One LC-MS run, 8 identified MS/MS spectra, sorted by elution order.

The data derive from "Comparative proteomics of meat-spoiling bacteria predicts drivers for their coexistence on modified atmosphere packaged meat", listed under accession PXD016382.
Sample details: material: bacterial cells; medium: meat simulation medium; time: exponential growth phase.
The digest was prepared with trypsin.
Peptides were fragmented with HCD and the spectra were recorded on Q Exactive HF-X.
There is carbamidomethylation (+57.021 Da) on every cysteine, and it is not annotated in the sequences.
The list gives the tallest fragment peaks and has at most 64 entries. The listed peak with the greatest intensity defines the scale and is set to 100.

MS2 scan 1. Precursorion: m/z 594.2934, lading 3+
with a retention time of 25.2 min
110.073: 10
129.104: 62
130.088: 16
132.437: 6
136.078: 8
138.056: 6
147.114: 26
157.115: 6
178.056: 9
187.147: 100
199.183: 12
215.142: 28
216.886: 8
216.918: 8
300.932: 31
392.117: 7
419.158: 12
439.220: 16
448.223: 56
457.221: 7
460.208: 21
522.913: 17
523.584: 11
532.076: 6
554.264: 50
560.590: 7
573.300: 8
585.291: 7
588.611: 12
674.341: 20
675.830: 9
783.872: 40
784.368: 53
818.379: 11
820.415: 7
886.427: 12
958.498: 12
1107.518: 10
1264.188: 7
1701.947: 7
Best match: TLSEKDPDNRADYEK
Assignment confidence: 0.90
Could also be: none
Chemical formula: C74H117N21O30; Theoretical neutral mass: 1779.8275 Da; Error: +17.3 ppm; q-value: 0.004
Fragment ions:
110.073: 10 = unassigned
129.104: 62 = y1-H2O
130.088: 16 = y1-NH3
132.437: 6 = unassigned
136.078: 8 = Imm-Y
138.056: 6 = unassigned
147.114: 26 = y1
157.115: 6 = unassigned
178.056: 9 = unassigned
187.147: 100 = a2
199.183: 12 = unassigned
215.142: 28 = b2
216.886: 8 = unassigned
216.918: 8 = unassigned
300.932: 31 = unassigned
392.117: 7 = unassigned
419.158: 12 = unassigned
439.220: 16 = y3
448.223: 56 = y7++
457.221: 7 = internal-DNRA
460.208: 21 = internal-SEKD
522.913: 17 = y13+++
523.584: 11 = unassigned
532.076: 6 = unassigned
554.264: 50 = y9++
560.590: 7 = unassigned
573.300: 8 = unassigned
585.291: 7 = unassigned
588.611: 12 = parent-NH3+++
674.341: 20 = b6
675.830: 9 = y11++
783.872: 40 = y13++
784.368: 53 = y13++ iso1
818.379: 11 = unassigned
820.415: 7 = unassigned
886.427: 12 = b8
958.498: 12 = unassigned
1107.518: 10 = y9
1264.188: 7 = unassigned
1701.947: 7 = unassigned

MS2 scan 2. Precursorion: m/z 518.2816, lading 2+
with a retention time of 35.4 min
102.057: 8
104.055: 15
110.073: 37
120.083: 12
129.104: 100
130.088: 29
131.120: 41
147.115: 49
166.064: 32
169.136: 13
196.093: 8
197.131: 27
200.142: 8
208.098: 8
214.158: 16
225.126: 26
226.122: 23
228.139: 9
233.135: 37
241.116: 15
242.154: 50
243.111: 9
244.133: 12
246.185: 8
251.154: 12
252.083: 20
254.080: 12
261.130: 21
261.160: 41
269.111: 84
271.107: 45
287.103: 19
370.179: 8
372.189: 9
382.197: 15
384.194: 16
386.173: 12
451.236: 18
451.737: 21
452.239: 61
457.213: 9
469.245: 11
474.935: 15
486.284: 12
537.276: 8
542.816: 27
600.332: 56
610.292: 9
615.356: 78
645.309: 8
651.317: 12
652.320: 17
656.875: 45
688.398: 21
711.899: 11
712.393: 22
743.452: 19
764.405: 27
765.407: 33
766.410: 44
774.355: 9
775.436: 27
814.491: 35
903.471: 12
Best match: M(+15.99)LSPTETLK
Assignment confidence: 0.90
Could also be: none
Chemical formula: C44H78N10O16S; Theoretical neutral mass: 1034.5318 Da; Error: +16.3 ppm; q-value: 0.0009
Fragment ions:
102.057: 8 = unassigned
104.055: 15 = Imm-M
110.073: 37 = unassigned
120.083: 12 = unassigned
129.104: 100 = unassigned
130.088: 29 = y1-NH3
131.120: 41 = unassigned
147.115: 49 = y1
166.064: 32 = unassigned
169.136: 13 = unassigned
196.093: 8 = unassigned
197.131: 27 = unassigned
200.142: 8 = unassigned
208.098: 8 = unassigned
214.158: 16 = unassigned
225.126: 26 = unassigned
226.122: 23 = unassigned
228.139: 9 = unassigned
233.135: 37 = a2
241.116: 15 = unassigned
242.154: 50 = unassigned
243.111: 9 = unassigned
244.133: 12 = unassigned
246.185: 8 = unassigned
251.154: 12 = unassigned
252.083: 20 = unassigned
254.080: 12 = unassigned
261.130: 21 = b2
261.160: 41 = unassigned
269.111: 84 = unassigned
271.107: 45 = unassigned
287.103: 19 = unassigned
370.179: 8 = unassigned
372.189: 9 = unassigned
382.197: 15 = unassigned
384.194: 16 = unassigned
386.173: 12 = unassigned
451.236: 18 = unassigned
451.737: 21 = unassigned
452.239: 61 = unassigned
457.213: 9 = unassigned
469.245: 11 = unassigned
474.935: 15 = unassigned
486.284: 12 = unassigned
537.276: 8 = unassigned
542.816: 27 = unassigned
600.332: 56 = unassigned
610.292: 9 = unassigned
615.356: 78 = unassigned
645.309: 8 = unassigned
651.317: 12 = unassigned
652.320: 17 = unassigned
656.875: 45 = unassigned
688.398: 21 = y6
711.899: 11 = unassigned
712.393: 22 = unassigned
743.452: 19 = unassigned
764.405: 27 = unassigned
765.407: 33 = unassigned
766.410: 44 = unassigned
774.355: 9 = unassigned
775.436: 27 = unassigned
814.491: 35 = unassigned
903.471: 12 = unassigned

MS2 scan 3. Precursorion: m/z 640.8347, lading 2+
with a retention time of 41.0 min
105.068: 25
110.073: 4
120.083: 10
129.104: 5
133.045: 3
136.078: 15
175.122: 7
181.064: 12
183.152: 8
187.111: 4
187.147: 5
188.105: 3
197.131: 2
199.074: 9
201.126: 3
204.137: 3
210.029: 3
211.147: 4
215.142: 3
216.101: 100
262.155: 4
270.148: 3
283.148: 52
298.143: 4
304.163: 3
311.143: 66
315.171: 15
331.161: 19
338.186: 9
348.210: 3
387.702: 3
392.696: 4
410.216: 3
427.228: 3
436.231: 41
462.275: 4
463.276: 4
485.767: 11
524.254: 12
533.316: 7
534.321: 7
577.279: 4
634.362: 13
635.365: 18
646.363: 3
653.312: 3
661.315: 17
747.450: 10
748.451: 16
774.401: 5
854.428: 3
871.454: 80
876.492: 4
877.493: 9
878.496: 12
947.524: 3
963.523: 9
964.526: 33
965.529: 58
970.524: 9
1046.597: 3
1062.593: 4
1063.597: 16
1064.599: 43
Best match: YFVPIHGEYR
Assignment confidence: 0.99
Could also be: none
Chemical formula: C62H85N15O15; Theoretical neutral mass: 1279.6350 Da; Error: +15.5 ppm; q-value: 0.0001
Fragment ions:
105.068: 25 = unassigned
110.073: 4 = Imm-H
120.083: 10 = Imm-F
129.104: 5 = unassigned
133.045: 3 = unassigned
136.078: 15 = Imm-Y
175.122: 7 = y1
181.064: 12 = unassigned
183.152: 8 = internal-PI-CO
187.111: 4 = unassigned
187.147: 5 = unassigned
188.105: 3 = unassigned
197.131: 2 = internal-VP
199.074: 9 = unassigned
201.126: 3 = unassigned
204.137: 3 = unassigned
210.029: 3 = unassigned
211.147: 4 = internal-PI
215.142: 3 = unassigned
216.101: 100 = unassigned
262.155: 4 = unassigned
270.148: 3 = unassigned
283.148: 52 = a2
298.143: 4 = unassigned
304.163: 3 = unassigned
311.143: 66 = b2
315.171: 15 = unassigned
331.161: 19 = y5++
338.186: 9 = y2
348.210: 3 = internal-PIH
387.702: 3 = y6++
392.696: 4 = unassigned
410.216: 3 = b3
427.228: 3 = y7-H2O++
436.231: 41 = y7++
462.275: 4 = unassigned
463.276: 4 = unassigned
485.767: 11 = y8++
524.254: 12 = y4
533.316: 7 = unassigned
534.321: 7 = unassigned
577.279: 4 = unassigned
634.362: 13 = unassigned
635.365: 18 = unassigned
646.363: 3 = unassigned
653.312: 3 = unassigned
661.315: 17 = y5
747.450: 10 = unassigned
748.451: 16 = unassigned
774.401: 5 = y6
854.428: 3 = y7-NH3
871.454: 80 = y7
876.492: 4 = unassigned
877.493: 9 = unassigned
878.496: 12 = unassigned
947.524: 3 = unassigned
963.523: 9 = unassigned
964.526: 33 = unassigned
965.529: 58 = unassigned
970.524: 9 = y8
1046.597: 3 = unassigned
1062.593: 4 = unassigned
1063.597: 16 = unassigned
1064.599: 43 = unassigned
Likely also present: SQVSELTATVSR/2 at m/z 639.35, with 216.101 b2, 262.155 y2, 315.171 b3, 462.275 y4, 533.316 y5, 634.362 y6, 747.450 y7, 876.492 y8, 963.523 y9, 1062.593 y10

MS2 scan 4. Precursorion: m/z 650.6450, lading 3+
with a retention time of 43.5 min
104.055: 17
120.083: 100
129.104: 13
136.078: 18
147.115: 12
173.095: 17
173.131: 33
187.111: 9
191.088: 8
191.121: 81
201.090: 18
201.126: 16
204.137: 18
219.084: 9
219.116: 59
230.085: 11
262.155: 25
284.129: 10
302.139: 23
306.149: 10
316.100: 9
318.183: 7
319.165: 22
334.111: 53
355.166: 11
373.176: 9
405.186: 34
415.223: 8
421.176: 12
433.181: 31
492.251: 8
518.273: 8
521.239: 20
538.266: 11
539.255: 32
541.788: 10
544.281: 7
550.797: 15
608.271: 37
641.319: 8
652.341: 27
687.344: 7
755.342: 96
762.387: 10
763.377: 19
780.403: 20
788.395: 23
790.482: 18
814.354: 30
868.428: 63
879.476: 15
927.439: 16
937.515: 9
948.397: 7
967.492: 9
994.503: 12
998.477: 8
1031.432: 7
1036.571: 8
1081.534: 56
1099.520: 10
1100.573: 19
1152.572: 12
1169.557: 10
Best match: KEETEDTDTLTTEYFK
Assignment confidence: 0.90
Could also be: none
Chemical formula: C84H128N18O35; Theoretical neutral mass: 1948.8789 Da; Error: +17.5 ppm; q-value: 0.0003
Fragment ions:
104.055: 17 = unassigned
120.083: 100 = Imm-F
129.104: 13 = unassigned
136.078: 18 = Imm-Y
147.115: 12 = y1
173.095: 17 = unassigned
173.131: 33 = unassigned
187.111: 9 = unassigned
191.088: 8 = unassigned
191.121: 81 = unassigned
201.090: 18 = unassigned
201.126: 16 = unassigned
204.137: 18 = unassigned
219.084: 9 = unassigned
219.116: 59 = unassigned
230.085: 11 = unassigned
262.155: 25 = unassigned
284.129: 10 = unassigned
302.139: 23 = unassigned
306.149: 10 = unassigned
316.100: 9 = unassigned
318.183: 7 = unassigned
319.165: 22 = unassigned
334.111: 53 = unassigned
355.166: 11 = unassigned
373.176: 9 = unassigned
405.186: 34 = unassigned
415.223: 8 = unassigned
421.176: 12 = unassigned
433.181: 31 = unassigned
492.251: 8 = unassigned
518.273: 8 = unassigned
521.239: 20 = unassigned
538.266: 11 = unassigned
539.255: 32 = unassigned
541.788: 10 = unassigned
544.281: 7 = unassigned
550.797: 15 = unassigned
608.271: 37 = unassigned
641.319: 8 = unassigned
652.341: 27 = unassigned
687.344: 7 = y5
755.342: 96 = unassigned
762.387: 10 = unassigned
763.377: 19 = unassigned
780.403: 20 = unassigned
788.395: 23 = y6
790.482: 18 = unassigned
814.354: 30 = unassigned
868.428: 63 = unassigned
879.476: 15 = unassigned
927.439: 16 = unassigned
937.515: 9 = unassigned
948.397: 7 = b8
967.492: 9 = unassigned
994.503: 12 = unassigned
998.477: 8 = unassigned
1031.432: 7 = b9-H2O
1036.571: 8 = unassigned
1081.534: 56 = unassigned
1099.520: 10 = y9-H2O
1100.573: 19 = unassigned
1152.572: 12 = unassigned
1169.557: 10 = unassigned

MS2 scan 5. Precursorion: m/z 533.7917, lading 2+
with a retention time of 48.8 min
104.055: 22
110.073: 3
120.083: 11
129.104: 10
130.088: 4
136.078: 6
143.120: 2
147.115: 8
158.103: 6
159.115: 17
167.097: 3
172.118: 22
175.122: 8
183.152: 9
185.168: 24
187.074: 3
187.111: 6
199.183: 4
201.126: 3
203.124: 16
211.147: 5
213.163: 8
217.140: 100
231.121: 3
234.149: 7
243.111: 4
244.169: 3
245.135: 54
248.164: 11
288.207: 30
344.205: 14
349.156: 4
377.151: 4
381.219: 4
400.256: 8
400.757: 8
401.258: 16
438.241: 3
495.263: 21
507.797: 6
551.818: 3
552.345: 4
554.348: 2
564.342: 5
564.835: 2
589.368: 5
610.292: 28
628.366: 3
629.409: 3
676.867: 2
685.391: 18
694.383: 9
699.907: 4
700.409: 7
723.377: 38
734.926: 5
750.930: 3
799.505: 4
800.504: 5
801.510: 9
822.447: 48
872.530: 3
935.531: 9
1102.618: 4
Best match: MLVIDGGFSK
Assignment confidence: 0.99
Could also be: none
Chemical formula: C48H79N11O14S; Theoretical neutral mass: 1065.5529 Da; Error: +15.0 ppm; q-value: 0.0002
Fragment ions:
104.055: 22 = Imm-M
110.073: 3 = unassigned
120.083: 11 = Imm-F
129.104: 10 = y1-H2O
130.088: 4 = y1-NH3
136.078: 6 = unassigned
143.120: 2 = unassigned
147.115: 8 = y1
158.103: 6 = unassigned
159.115: 17 = unassigned
167.097: 3 = unassigned
172.118: 22 = unassigned
175.122: 8 = unassigned
183.152: 9 = unassigned
185.168: 24 = internal-LV-CO
187.074: 3 = unassigned
187.111: 6 = unassigned
199.183: 4 = unassigned
201.126: 3 = unassigned
203.124: 16 = unassigned
211.147: 5 = unassigned
213.163: 8 = internal-LV
217.140: 100 = a2
231.121: 3 = unassigned
234.149: 7 = y2
243.111: 4 = unassigned
244.169: 3 = unassigned
245.135: 54 = b2
248.164: 11 = unassigned
288.207: 30 = unassigned
344.205: 14 = b3
349.156: 4 = internal-GGFS
377.151: 4 = internal-DGGF
381.219: 4 = y3
400.256: 8 = unassigned
400.757: 8 = unassigned
401.258: 16 = unassigned
438.241: 3 = y4
495.263: 21 = y5
507.797: 6 = unassigned
551.818: 3 = unassigned
552.345: 4 = unassigned
554.348: 2 = unassigned
564.342: 5 = unassigned
564.835: 2 = unassigned
589.368: 5 = unassigned
610.292: 28 = y6
628.366: 3 = unassigned
629.409: 3 = unassigned
676.867: 2 = unassigned
685.391: 18 = unassigned
694.383: 9 = unassigned
699.907: 4 = unassigned
700.409: 7 = unassigned
723.377: 38 = y7
734.926: 5 = unassigned
750.930: 3 = unassigned
799.505: 4 = unassigned
800.504: 5 = unassigned
801.510: 9 = unassigned
822.447: 48 = y8
872.530: 3 = unassigned
935.531: 9 = y9
1102.618: 4 = unassigned

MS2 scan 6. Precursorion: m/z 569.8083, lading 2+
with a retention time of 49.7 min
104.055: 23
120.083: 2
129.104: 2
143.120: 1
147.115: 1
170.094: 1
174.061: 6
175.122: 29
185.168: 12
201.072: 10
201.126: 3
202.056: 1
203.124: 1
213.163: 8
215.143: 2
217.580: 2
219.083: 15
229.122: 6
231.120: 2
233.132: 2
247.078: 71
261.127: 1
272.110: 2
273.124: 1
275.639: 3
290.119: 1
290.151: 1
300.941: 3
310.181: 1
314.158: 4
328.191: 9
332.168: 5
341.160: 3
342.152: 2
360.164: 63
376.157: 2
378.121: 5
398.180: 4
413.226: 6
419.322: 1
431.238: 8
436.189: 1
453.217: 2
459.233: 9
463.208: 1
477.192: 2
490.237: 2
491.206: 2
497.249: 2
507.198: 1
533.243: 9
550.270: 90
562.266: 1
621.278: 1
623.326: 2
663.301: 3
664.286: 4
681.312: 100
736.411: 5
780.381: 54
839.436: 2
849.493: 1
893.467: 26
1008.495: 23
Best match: MSAIIDVYAR
Assignment confidence: 0.90
Could also be: none
Chemical formula: C50H83N13O15S; Theoretical neutral mass: 1137.5852 Da; Error: +14.8 ppm; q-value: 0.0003
Fragment ions:
104.055: 23 = Imm-M
120.083: 2 = unassigned
129.104: 2 = unassigned
143.120: 1 = unassigned
147.115: 1 = unassigned
170.094: 1 = unassigned
174.061: 6 = unassigned
175.122: 29 = y1
185.168: 12 = unassigned
201.072: 10 = b2-H2O
201.126: 3 = unassigned
202.056: 1 = unassigned
203.124: 1 = unassigned
213.163: 8 = unassigned
215.143: 2 = unassigned
217.580: 2 = unassigned
219.083: 15 = b2
229.122: 6 = unassigned
231.120: 2 = unassigned
233.132: 2 = unassigned
247.078: 71 = unassigned
261.127: 1 = unassigned
272.110: 2 = b3-H2O
273.124: 1 = unassigned
275.639: 3 = unassigned
290.119: 1 = b3
290.151: 1 = unassigned
300.941: 3 = unassigned
310.181: 1 = unassigned
314.158: 4 = unassigned
328.191: 9 = unassigned
332.168: 5 = unassigned
341.160: 3 = unassigned
342.152: 2 = unassigned
360.164: 63 = unassigned
376.157: 2 = unassigned
378.121: 5 = unassigned
398.180: 4 = unassigned
413.226: 6 = unassigned
419.322: 1 = unassigned
431.238: 8 = unassigned
436.189: 1 = unassigned
453.217: 2 = unassigned
459.233: 9 = unassigned
463.208: 1 = unassigned
477.192: 2 = unassigned
490.237: 2 = unassigned
491.206: 2 = unassigned
497.249: 2 = unassigned
507.198: 1 = unassigned
533.243: 9 = unassigned
550.270: 90 = unassigned
562.266: 1 = unassigned
621.278: 1 = unassigned
623.326: 2 = y5
663.301: 3 = unassigned
664.286: 4 = unassigned
681.312: 100 = unassigned
736.411: 5 = y6
780.381: 54 = unassigned
839.436: 2 = unassigned
849.493: 1 = y7
893.467: 26 = b8
1008.495: 23 = unassigned
Likely also present: MDLVMPYDR/2 at m/z 570.27, with 247.078 b2, 290.151 y2, 360.164 b3, 453.217 y3, 459.233 b4, 550.270 y4, 681.312 y5, 780.381 y6, 1008.495 y8

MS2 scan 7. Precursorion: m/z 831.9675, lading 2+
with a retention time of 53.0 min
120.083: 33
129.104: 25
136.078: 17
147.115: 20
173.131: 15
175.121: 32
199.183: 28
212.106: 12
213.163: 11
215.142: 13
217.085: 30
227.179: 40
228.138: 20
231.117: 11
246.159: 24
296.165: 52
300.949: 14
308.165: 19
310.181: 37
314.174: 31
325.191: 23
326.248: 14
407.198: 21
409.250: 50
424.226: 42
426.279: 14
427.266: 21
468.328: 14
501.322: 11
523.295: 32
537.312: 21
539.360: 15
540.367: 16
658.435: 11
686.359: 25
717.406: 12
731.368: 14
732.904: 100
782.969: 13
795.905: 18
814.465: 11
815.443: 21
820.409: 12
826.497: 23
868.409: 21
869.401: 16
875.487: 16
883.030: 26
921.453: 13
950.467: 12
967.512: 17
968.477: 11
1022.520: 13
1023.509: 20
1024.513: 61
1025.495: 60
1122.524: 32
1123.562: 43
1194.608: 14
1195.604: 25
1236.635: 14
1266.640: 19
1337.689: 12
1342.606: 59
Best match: LLVAAAVGVTTDTFER
Assignment confidence: 0.99
Could also be: none
Chemical formula: C74H123N19O24; Theoretical neutral mass: 1661.8988 Da; Error: +13.0 ppm; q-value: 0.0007
Fragment ions:
120.083: 33 = Imm-F
129.104: 25 = unassigned
136.078: 17 = unassigned
147.115: 20 = unassigned
173.131: 15 = unassigned
175.121: 32 = y1
199.183: 28 = a2
212.106: 12 = unassigned
213.163: 11 = unassigned
215.142: 13 = unassigned
217.085: 30 = unassigned
227.179: 40 = b2
228.138: 20 = internal-AVG
231.117: 11 = unassigned
246.159: 24 = unassigned
296.165: 52 = unassigned
300.949: 14 = unassigned
308.165: 19 = unassigned
310.181: 37 = unassigned
314.174: 31 = unassigned
325.191: 23 = unassigned
326.248: 14 = b3
407.198: 21 = unassigned
409.250: 50 = unassigned
424.226: 42 = unassigned
426.279: 14 = unassigned
427.266: 21 = unassigned
468.328: 14 = b5
501.322: 11 = unassigned
523.295: 32 = unassigned
537.312: 21 = unassigned
539.360: 15 = b6
540.367: 16 = unassigned
658.435: 11 = unassigned
686.359: 25 = unassigned
717.406: 12 = unassigned
731.368: 14 = unassigned
732.904: 100 = unassigned
782.969: 13 = unassigned
795.905: 18 = unassigned
814.465: 11 = unassigned
815.443: 21 = unassigned
820.409: 12 = unassigned
826.497: 23 = unassigned
868.409: 21 = unassigned
869.401: 16 = y7
875.487: 16 = unassigned
883.030: 26 = unassigned
921.453: 13 = unassigned
950.467: 12 = y8-H2O
967.512: 17 = unassigned
968.477: 11 = y8
1022.520: 13 = unassigned
1023.509: 20 = unassigned
1024.513: 61 = unassigned
1025.495: 60 = y9
1122.524: 32 = unassigned
1123.562: 43 = unassigned
1194.608: 14 = unassigned
1195.604: 25 = y11
1236.635: 14 = unassigned
1266.640: 19 = y12
1337.689: 12 = y13
1342.606: 59 = unassigned
Likely also present: VDVIITTTGDGMTLAR/2 at m/z 831.96, with 246.159 y2, 314.174 b3, 820.409 y8, 921.453 y9, 1236.635 y12

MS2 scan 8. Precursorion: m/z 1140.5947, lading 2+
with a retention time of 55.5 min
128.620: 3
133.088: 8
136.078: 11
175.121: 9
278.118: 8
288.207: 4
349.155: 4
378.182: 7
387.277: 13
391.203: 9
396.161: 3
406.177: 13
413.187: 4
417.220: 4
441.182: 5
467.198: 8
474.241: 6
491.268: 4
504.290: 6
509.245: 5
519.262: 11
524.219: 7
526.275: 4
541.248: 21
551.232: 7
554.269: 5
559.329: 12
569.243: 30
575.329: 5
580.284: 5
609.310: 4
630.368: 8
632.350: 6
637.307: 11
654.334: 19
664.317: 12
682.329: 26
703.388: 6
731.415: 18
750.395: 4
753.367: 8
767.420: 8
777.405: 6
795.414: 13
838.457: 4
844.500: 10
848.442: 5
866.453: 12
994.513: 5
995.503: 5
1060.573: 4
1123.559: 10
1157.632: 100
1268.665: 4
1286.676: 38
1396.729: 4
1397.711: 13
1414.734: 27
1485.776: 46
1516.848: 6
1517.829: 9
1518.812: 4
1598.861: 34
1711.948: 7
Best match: GAYGGYILAQEPSEITAGDVIR
Assignment confidence: 0.99
Could also be: none
Chemical formula: C101H158N26O34; Theoretical neutral mass: 2279.1434 Da; Error: +13.8 ppm; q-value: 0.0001
Fragment ions:
128.620: 3 = unassigned
133.088: 8 = unassigned
136.078: 11 = Imm-Y
175.121: 9 = y1
278.118: 8 = internal-YGG
288.207: 4 = y2
349.155: 4 = b4
378.182: 7 = a5
387.277: 13 = y3
391.203: 9 = internal-GGYI
396.161: 3 = unassigned
406.177: 13 = b5
413.187: 4 = unassigned
417.220: 4 = unassigned
441.182: 5 = internal-YGGY
467.198: 8 = unassigned
474.241: 6 = unassigned
491.268: 4 = unassigned
504.290: 6 = unassigned
509.245: 5 = unassigned
519.262: 11 = unassigned
524.219: 7 = unassigned
526.275: 4 = unassigned
541.248: 21 = a6
551.232: 7 = b6-H2O
554.269: 5 = unassigned
559.329: 12 = y5
569.243: 30 = b6
575.329: 5 = unassigned
580.284: 5 = unassigned
609.310: 4 = unassigned
630.368: 8 = y6
632.350: 6 = unassigned
637.307: 11 = unassigned
654.334: 19 = a7
664.317: 12 = b7-H2O
682.329: 26 = b7
703.388: 6 = unassigned
731.415: 18 = y7
750.395: 4 = unassigned
753.367: 8 = unassigned
767.420: 8 = a8
777.405: 6 = b8-H2O
795.414: 13 = b8
838.457: 4 = a9
844.500: 10 = y8
848.442: 5 = b9-H2O
866.453: 12 = b9
994.513: 5 = b10
995.503: 5 = unassigned
1060.573: 4 = y10
1123.559: 10 = b11
1157.632: 100 = y11
1268.665: 4 = y12-H2O
1286.676: 38 = y12
1396.729: 4 = y13-H2O
1397.711: 13 = y13-NH3
1414.734: 27 = y13
1485.776: 46 = y14
1516.848: 6 = unassigned
1517.829: 9 = unassigned
1518.812: 4 = unassigned
1598.861: 34 = y15
1711.948: 7 = y16